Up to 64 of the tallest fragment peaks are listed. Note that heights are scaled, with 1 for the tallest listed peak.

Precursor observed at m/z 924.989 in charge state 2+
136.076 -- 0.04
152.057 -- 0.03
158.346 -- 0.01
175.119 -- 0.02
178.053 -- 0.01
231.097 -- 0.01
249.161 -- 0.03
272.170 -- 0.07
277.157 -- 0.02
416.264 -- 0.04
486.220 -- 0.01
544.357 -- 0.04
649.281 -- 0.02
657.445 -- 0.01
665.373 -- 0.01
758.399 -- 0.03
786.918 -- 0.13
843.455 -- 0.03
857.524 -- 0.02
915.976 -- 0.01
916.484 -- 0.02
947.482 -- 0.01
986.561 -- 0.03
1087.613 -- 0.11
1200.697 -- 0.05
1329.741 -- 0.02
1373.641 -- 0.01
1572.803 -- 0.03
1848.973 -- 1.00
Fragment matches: 175.119 y1; 416.264 y4; 544.357 y5; 657.445 y6; 857.524 y8; 986.561 y9; 1087.613 y10; 1200.697 y11; 1329.741 y12; 665.373 y12^2+; 758.399 y14^2+; 1572.803 y15; 786.918 y15^2+; 843.455 y16^2+; 277.157 b2; 649.281 b6; 249.161 a2; 915.976 precursor-H2O^2+; 916.484 precursor-NH3^2+; 1848.973 precursor; 136.076 Y immonium
Proposed peptide: YLGGEELTEAEIKGALR (99%)
Modified residues: none | Calculated monoisotopic mass: 1847.9629 Da | Matched intensity: 91% | Backbone bonds with an ion: 12 of 16 | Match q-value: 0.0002 | From protein: Elongation factor G (fusA, P0A6N0) | Position in protein: 237-253 | Order taken from the database: G4-E5, A10-E11, G14-L16

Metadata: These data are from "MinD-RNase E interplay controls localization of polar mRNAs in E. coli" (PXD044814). Material from Escherichia coli was analysed. Sample conditions: strain: chi1488 (minicell-producing); material: minicells (cell poles); extract: anti-GFP pull-down of MS2-GFP-bound RNA, on-bead tryptic digest. The digestion used trypsin. MS used: Q Exactive Plus. Charge deconvolution was applied to those fragments whose charge was readable.